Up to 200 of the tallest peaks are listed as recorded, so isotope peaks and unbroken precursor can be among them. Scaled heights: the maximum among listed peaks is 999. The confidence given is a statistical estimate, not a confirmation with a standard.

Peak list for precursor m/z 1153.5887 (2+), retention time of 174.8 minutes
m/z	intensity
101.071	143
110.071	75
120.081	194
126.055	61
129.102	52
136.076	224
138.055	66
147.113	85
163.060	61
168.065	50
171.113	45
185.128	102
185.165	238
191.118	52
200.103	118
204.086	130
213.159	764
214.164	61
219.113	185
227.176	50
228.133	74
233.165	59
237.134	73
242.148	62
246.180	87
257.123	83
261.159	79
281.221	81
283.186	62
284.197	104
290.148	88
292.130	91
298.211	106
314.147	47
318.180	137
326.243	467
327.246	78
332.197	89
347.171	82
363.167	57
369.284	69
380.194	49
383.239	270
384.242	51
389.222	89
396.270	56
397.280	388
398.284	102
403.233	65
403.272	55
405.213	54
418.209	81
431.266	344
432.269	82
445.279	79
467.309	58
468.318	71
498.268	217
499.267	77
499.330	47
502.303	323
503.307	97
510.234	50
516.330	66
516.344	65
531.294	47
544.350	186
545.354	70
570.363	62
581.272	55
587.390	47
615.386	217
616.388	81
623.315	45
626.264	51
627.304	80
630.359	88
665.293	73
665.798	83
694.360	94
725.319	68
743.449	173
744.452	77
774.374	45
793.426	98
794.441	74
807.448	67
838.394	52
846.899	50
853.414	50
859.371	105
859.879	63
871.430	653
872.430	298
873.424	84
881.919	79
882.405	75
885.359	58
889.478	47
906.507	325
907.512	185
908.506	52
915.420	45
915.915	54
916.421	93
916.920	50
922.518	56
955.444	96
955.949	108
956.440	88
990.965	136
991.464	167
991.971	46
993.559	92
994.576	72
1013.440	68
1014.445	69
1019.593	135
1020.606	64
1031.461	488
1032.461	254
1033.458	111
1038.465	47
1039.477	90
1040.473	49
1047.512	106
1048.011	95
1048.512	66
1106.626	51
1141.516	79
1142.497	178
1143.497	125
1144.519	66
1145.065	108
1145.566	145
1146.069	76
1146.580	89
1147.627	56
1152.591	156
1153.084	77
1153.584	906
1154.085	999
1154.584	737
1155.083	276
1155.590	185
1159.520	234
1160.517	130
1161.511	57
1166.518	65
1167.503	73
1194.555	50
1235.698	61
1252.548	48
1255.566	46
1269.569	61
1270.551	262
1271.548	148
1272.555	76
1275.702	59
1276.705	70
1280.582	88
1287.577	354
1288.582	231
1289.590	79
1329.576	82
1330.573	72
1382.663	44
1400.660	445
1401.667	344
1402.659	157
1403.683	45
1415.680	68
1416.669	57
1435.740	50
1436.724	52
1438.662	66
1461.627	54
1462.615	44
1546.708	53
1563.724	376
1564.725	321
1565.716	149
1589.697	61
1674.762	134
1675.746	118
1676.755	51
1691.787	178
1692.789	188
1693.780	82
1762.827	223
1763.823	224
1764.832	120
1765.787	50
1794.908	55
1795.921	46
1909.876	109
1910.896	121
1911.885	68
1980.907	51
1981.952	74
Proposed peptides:
1. VLIAFAQYLQQC(+57.02)PFEDHVK (99%)
Modified residues: carbamidomethylation on C12 | Calculated monoisotopic mass: 2305.1565 Da | Matched intensity: 73% | Backbone bonds with an ion: 17 of 18 | Taxon: Homo sapiens | Measured neutral mass: 2305.163 Da
Peak labels:
mz,ion
147.113,y(1)
246.180,y(2)
383.239,y(3)
498.268,y(4)
627.304,y(5)
774.374,y(6)
871.430,y(7)
1031.461,y(8)
1159.520,y(9)
1287.577,y(10)
1400.660,y(11)
1563.724,y(12)
1691.787,y(13)
1762.827,y(14)
881.919,y(14)++
1909.876,y(15)
955.444,y(15)++
1980.907,y(16)
990.965,y(16)++
1047.512,y(17)++
213.159,b(2)
326.243,b(3)
397.280,b(4)
544.350,b(5)
615.386,b(6)
743.449,b(7)
906.507,b(8)
1019.593,b(9)
1275.702,b(11)
1435.740,b(12)
129.102,y(1)-H2O
853.414,y(7)-H2O
1013.440,y(8)-H2O
1014.445,y(8)-NH3
1141.516,y(9)-H2O
1142.497,y(9)-NH3
1269.569,y(10)-H2O
1270.551,y(10)-NH3
1382.663,y(11)-H2O
1546.708,y(12)-NH3
1674.762,y(13)-NH3
889.478,b(8)-NH3
185.165,a(2)
369.284,a(4)
587.390,a(6)
1145.065,p-NH3++
1153.584,p++
185.128,int IA
191.118,int AF-CO
200.103,int AQ
219.113,int AF
227.176,int LI
237.134,int HV
242.148,int LQ
257.123,int QQ
290.148,int AFA
292.130,int QY
298.211,int LIA
332.197,int IAF
347.171,int FAQ
363.167,int AQY
403.233,int IAFA
405.213,int QYL
418.209,int AFAQ
445.279,int LIAF
510.234,int FAQY
725.319,int PFEDHV
101.071,immonium Q
110.071,immonium H
120.081,immonium F
136.076,immonium Y
214.164,b(2) isotope
327.246,b(3) isotope
384.242,y(3) isotope
398.284,b(4) isotope
499.267,y(4) isotope
545.354,b(5) isotope
616.388,b(6) isotope
744.452,b(7) isotope
872.430,y(7) isotope
907.512,b(8) isotope
955.949,y(15)++ isotope
991.464,y(16)++ isotope
991.971,y(16)++ 2nd isotope
1032.461,y(8) isotope
1033.458,y(8) 2nd isotope
1048.011,y(17)++ isotope
1048.512,y(17)++ 2nd isotope
1143.497,y(9)-NH3 isotope
1145.566,p-NH3++ isotope
1146.069,p-NH3++ 2nd isotope
1146.580,p-NH3++ 3rd isotope
1154.085,p++ isotope
1154.584,p++ 2nd isotope
1155.083,p++ 3rd isotope
1160.517,y(9) isotope
1161.511,y(9) 2nd isotope
1271.548,y(10)-NH3 isotope
1272.555,y(10)-NH3 2nd isotope
1276.705,b(11) isotope
1288.582,y(10) isotope
1289.590,y(10) 2nd isotope
1401.667,y(11) isotope
1402.659,y(11) 2nd isotope
1564.725,y(12) isotope
1565.716,y(12) 2nd isotope
1692.789,y(13) isotope
1693.780,y(13) 2nd isotope
1763.823,y(14) isotope
1764.832,y(14) 2nd isotope

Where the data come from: This one is from Homo sapiens. Recorded for this sample: material: prostate tissue (FFPE radical prostatectomy); extract: whole cell protein extract, SAX fractionated; method: Super-SILAC spike-in reference, Q Exactive. Tandem mass spectra were obtained by HCD.